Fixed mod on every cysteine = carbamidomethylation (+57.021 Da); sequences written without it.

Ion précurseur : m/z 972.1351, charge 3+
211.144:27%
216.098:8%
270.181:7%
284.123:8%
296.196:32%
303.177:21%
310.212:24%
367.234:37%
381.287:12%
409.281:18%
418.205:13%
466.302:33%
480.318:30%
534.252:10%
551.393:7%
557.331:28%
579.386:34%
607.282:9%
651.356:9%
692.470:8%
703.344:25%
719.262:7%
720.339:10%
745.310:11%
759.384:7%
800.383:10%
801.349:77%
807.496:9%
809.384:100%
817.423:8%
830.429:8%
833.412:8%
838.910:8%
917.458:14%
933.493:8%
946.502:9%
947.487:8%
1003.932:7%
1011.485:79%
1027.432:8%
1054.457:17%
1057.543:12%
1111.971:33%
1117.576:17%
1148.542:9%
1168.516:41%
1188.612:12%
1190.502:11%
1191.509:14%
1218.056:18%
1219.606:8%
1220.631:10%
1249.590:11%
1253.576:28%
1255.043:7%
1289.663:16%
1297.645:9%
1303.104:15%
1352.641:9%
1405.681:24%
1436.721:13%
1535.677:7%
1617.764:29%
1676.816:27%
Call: IPVVAVLDTNCDPDGVTHPIPGNDDAGR
Certainty: 0.99
Chemical formula: C123H196N36O44S
Calculated mass: 2913.3927 Da
Intensity explained: 72%
Cleavages seen: 16 of 27
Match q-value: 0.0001
Protein: Small ribosomal subunit protein uS2 (rpsB, A0A3G8M3G0)
Position in protein: 182-209
Neutral mass: 2913.383 Da
Stretches of unproven order: I1-P2, N10-D12, P13-D14, G15-V16, P19-I20, P21-D24, A26-R28
Assignments:
211.144:27% "b2"
216.098:8% "n/a"
270.181:7% "int VVA"
284.123:8% "n/a"
296.196:32% "int PVV"
303.177:21% "y3"
310.212:24% "b3"
367.234:37% "int PVVA"
381.287:12% "a4"
409.281:18% "b4"
418.205:13% "y4"
466.302:33% "int PVVAV"
480.318:30% "b5"
534.252:10% "n/a"
551.393:7% "a6"
557.331:28% "n/a"
579.386:34% "b6"
607.282:9% "int PDGVTH"
651.356:9% "n/a"
692.470:8% "b7"
703.344:25% "y14++"
719.262:7% "n/a"
720.339:10% "n/a"
745.310:11% "n/a"
759.384:7% "n/a"
800.383:10% "y16-H2O++"
801.349:77% "y8"
807.496:9% "b8"
809.384:100% "y16++"
817.423:8% "n/a"
830.429:8% "n/a"
833.412:8% "n/a"
838.910:8% "n/a"
917.458:14% "n/a"
933.493:8% "n/a"
946.502:9% "n/a"
947.487:8% "n/a"
1003.932:7% "y19++"
1011.485:79% "y10"
1027.432:8% "n/a"
1054.457:17% "y20++"
1057.543:12% "n/a"
1111.971:33% "y21++"
1117.576:17% "n/a"
1148.542:9% "y11"
1168.516:41% "y22++"
1188.612:12% "n/a"
1190.502:11% "n/a"
1191.509:14% "n/a"
1218.056:18% "y23++"
1219.606:8% "n/a"
1220.631:10% "n/a"
1249.590:11% "y12"
1253.576:28% "y24++"
1255.043:7% "n/a"
1289.663:16% "n/a"
1297.645:9% "b12"
1303.104:15% "y25++"
1352.641:9% "y26++"
1405.681:24% "y14"
1436.721:13% "n/a"
1535.677:7% "n/a"
1617.764:29% "y16"
1676.816:27% "n/a"
Apparently also in the isolation window: SQSGFFTASLSASDPEIAK (2+, m/z 971.97): b2 216.10, y5 557.33, y7 759.38, y8 830.43, y9 917.46, y11 1117.58, y12 1188.61, y13 1289.66, y14 1436.72

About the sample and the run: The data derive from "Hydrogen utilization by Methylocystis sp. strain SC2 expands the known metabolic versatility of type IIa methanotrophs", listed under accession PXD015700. The sample under study is from Methylocystis hydrogenophila. Conditions of this sample: strain: SC2; material: cells. Cleaved with trypsin. For these measurements the instrument was Q Exactive.